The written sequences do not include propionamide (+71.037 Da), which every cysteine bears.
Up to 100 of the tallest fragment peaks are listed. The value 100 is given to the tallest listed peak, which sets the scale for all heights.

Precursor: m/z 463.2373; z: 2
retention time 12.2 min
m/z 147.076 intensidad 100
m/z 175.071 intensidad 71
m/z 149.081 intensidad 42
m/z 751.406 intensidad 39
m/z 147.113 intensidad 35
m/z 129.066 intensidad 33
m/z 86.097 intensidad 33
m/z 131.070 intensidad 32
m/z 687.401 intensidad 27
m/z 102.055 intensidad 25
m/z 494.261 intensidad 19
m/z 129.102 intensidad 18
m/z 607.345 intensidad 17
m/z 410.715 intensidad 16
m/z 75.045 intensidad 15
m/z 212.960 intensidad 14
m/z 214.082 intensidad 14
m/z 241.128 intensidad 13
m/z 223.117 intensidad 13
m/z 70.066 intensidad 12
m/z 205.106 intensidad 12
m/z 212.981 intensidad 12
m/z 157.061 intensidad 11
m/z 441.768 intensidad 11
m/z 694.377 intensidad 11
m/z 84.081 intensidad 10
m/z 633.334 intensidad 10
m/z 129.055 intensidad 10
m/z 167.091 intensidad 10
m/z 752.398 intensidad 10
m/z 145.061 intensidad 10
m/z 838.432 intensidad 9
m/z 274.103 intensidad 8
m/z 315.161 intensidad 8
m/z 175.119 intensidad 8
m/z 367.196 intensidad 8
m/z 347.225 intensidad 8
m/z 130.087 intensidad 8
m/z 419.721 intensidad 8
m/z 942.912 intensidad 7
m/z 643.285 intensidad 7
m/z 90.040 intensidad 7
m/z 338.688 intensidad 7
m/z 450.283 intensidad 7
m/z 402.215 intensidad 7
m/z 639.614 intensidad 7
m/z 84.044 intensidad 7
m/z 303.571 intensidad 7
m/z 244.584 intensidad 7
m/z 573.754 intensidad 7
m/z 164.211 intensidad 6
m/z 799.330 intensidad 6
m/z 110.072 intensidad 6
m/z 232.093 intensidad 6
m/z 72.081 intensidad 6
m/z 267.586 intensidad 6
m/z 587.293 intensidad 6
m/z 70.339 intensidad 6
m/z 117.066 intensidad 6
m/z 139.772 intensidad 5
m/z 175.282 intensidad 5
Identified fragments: 147.113 -> y1 +K, 347.225 -> y3 +TV, 494.261 -> y4 +M[Oxidation], 607.345 -> y5 +I, 694.377 -> y6 +S, 751.406 -> y7 +G, 838.432 -> y8 +S, 419.721 -> y8^2+, 175.071 -> b2 +SS, 232.093 -> b3 +G, 129.102 -> y1-H2O, 130.087 -> y1-NH3, 338.688 -> y6-H2O^2+, 687.401 -> y7-CH4SO, 367.196 -> y7-H2O^2+, 410.715 -> y8-H2O^2+, 157.061 -> b2-H2O, 214.082 -> b3-H2O, 147.076 -> a2, 117.066 -> int. SG-CO, 145.061 -> int. SG, 72.081 -> immonium V, 84.081 -> immonium K-NH3, 86.097 -> immonium L/I
Suggested sequence: SSGSIM[Oxidation]TVK
Confidence in the match: 0.99
Mods: oxidation on M6 | Precursor error: +1.5 ppm | Share of listed intensity explained: 54% | Backbone bonds with an ion: 7 of 8 | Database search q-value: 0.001 | Neutral mass: 924.460 Da | Order not shown by the fragments: T7-V8

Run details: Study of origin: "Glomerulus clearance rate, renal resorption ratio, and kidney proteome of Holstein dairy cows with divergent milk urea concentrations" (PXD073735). The origin of the sample is Bos taurus. The study asks why Holstein dairy cows with high milk urea concentrations have lower renal clearance of urea, uric acid and creatinine. It compares renal clearance and the kidney cortex and medulla proteome of 9 high-milk-urea cows with 9 low-milk-urea cows kept on the same diet. Sample details: strain: German Holstein; material: kidney cortex and medulla; medium: total mixed ration, 15% crude protein. The digestion used trypsin. Instrument = Q Exactive HF.